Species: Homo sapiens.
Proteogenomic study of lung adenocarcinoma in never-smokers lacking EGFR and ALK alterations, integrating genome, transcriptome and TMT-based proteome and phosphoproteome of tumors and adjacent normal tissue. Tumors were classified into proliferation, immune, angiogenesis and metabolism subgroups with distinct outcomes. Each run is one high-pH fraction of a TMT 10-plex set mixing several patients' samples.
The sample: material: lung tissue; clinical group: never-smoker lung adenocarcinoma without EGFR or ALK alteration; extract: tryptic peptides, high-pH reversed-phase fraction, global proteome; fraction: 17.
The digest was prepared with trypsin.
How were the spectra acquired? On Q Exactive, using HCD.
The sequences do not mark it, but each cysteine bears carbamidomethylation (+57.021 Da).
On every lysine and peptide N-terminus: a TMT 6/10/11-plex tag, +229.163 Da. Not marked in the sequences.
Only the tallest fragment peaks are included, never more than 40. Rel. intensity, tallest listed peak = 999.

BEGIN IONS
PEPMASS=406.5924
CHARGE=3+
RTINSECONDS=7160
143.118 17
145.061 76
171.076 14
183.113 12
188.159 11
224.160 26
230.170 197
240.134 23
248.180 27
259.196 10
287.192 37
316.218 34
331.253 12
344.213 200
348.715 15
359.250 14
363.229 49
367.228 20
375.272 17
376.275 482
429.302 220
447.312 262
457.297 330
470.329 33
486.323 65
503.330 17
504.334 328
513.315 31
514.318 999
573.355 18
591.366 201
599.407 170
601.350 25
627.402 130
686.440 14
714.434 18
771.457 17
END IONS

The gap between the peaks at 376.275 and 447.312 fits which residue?
Difference 71.037, in line with alanine (A) (residue mass 71.037).

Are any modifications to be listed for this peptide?
No modifications to list.

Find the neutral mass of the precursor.
First m/z − 1.00728, then × 3: 1216.755 Da.

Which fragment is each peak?
mz,ion
376.275,y1 +K
447.312,y2 +A
224.160,y2++
504.334,y3 +G
591.366,y4 +S
287.192,b1 +G
344.213,b2 +G
457.297,b3 +L
514.318,b4 +G
627.402,b5 +L
714.434,b6 +S
771.457,b7 +G
359.250,y1-NH3
486.323,y3-H2O
573.355,y4-H2O
686.440,y5-H2O
259.196,a1
316.218,a2
429.302,a3
599.407,a5
145.061,SG internal
230.170,intact tag

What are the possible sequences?
GGLGLSGAK - 99%

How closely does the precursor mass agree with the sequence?
Calculated m/z 406.5921 implies an error of +0.7 ppm.

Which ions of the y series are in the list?
y1, y2, y3 and y4.

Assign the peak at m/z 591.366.
The ion y4 accounts for m/z 591.366: the last 4 residues (SGAK), charge 1+.